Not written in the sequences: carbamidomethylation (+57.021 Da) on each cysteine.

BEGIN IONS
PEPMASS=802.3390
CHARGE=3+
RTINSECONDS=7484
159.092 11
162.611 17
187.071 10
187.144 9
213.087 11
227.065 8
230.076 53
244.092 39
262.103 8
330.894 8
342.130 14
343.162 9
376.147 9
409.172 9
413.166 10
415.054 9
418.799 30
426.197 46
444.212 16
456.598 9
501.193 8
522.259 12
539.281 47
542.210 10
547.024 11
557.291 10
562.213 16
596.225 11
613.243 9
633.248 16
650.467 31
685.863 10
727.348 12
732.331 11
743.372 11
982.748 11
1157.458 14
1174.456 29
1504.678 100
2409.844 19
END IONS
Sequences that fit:
#1 DNLTLWTSDNAPDEAEAGEGGEN (prob. 0.90)
Calculated mass: 2403.9939 Da; Share of listed intensity explained: 53%; Cleavages seen: 10 of 22; From protein: 14-3-3 protein zeta/delta (ywhaqb, A0A6P6LLK3); Location: 223-245; Precursor neutral mass: 2403.995 Da
Interpreted peaks: [(159.092, "imm(W)"), (187.071, "int GE"), (213.087, "int PD"), (230.076, "b2"), (244.092, "y2-H2O"), (262.103, "y2"), (342.130, "int PDE"), (343.162, "b3"), (376.147, "y4"), (413.166, "int APDE"), (426.197, "b4-H2O"), (444.212, "b4"), (539.281, "b5-H2O"), (542.210, "int PDEAE"), (557.291, "b5"), (562.213, "y6"), (613.243, "int PDEAEA"), (633.248, "y7"), (743.372, "b6"), (1174.456, "y12")]

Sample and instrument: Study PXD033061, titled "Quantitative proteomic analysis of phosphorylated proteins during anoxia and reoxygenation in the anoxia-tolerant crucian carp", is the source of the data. The sample was prepared from Carassius carassius. Experimental condition: material: brain; extract: phosphopeptides (TiO2 enrichment). The proteins had been digested by trypsin. Instrument for these spectra: Q Exactive.